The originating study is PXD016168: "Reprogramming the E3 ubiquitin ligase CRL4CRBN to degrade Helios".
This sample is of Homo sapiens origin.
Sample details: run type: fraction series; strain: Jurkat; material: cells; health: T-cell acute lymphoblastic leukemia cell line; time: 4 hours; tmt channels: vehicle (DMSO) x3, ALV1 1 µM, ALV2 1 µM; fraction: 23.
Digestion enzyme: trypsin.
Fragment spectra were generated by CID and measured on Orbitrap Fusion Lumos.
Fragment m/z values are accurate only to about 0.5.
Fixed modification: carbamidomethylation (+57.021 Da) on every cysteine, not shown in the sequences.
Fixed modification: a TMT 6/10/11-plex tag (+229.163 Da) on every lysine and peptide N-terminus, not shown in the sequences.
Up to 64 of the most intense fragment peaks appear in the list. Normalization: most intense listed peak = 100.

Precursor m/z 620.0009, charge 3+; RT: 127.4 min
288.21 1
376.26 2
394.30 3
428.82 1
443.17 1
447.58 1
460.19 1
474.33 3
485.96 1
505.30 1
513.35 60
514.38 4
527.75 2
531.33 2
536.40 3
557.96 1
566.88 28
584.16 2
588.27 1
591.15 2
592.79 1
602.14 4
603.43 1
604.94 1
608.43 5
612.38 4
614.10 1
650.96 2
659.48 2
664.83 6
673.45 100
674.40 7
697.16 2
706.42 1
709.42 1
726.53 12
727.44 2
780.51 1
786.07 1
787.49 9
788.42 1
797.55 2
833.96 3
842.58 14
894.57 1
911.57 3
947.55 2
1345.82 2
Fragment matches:
513.35 y(4)
612.38 y(5)
726.53 y(6)
797.55 y(7)
911.57 y(8)
536.40 y(9)²⁺
474.33 b(2)
787.49 b(5)
394.30 b(5)²⁺
947.55 b(6)
531.33 b(7)²⁺
566.88 b(8)²⁺
1345.82 b(10)
673.45 b(10)²⁺
842.58 b(13)²⁺
514.38 y(4)+i
727.44 y(6)+i
788.42 b(5)+i
Assignment: IMAEICNANVPQIR
Conf.: high
Modifications: only the fixed ones | Elemental formula: C76[13C]4H137N22[15N]O23S2 | Explained intensity: 81% | Cleavages seen: 8 of 13 | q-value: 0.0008 | Protein: Beta-catenin-like protein 1 (CTNNBL1, Q8WYA6) | Residues: 499-512 | Organism: Homo sapiens | Neutral mass: 1856.981 Da | Specificity: one end was not made by the enzyme | Residues whose order the peaks leave open: I1-M2, A3-I5, P11-I13